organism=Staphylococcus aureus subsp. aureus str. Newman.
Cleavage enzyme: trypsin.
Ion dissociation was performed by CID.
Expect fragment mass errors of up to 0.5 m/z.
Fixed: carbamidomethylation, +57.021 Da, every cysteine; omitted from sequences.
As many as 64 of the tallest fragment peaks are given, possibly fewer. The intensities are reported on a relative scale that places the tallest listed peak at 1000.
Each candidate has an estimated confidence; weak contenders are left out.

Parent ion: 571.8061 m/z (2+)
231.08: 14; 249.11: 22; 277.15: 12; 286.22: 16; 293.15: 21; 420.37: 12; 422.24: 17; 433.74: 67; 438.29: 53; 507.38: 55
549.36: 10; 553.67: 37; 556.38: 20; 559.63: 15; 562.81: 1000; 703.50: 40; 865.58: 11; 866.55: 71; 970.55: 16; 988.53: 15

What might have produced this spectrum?
EFYEK(+8)PSVK(+8)
Match confidence: 0.99
Also possible: n/a

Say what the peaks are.
| m/z | ion |
|---|---|
| 249.11 | a2 |
| 277.15 | b2 |
| 422.24 | b3-18 |
| 433.74 | y7^2+ |
| 438.29 | y4 |
| 507.38 | y8^2+ |
| 556.38 | y5-18 |
| 562.81 | precursor-18^2+ |
| 703.50 | y6 |
| 866.55 | y7 |
| 970.55 | b8-18 |
| 988.53 | b8 |

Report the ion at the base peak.
Assignment for m/z 562.81: precursor-18^2+, i.e. the whole peptide after loss of water.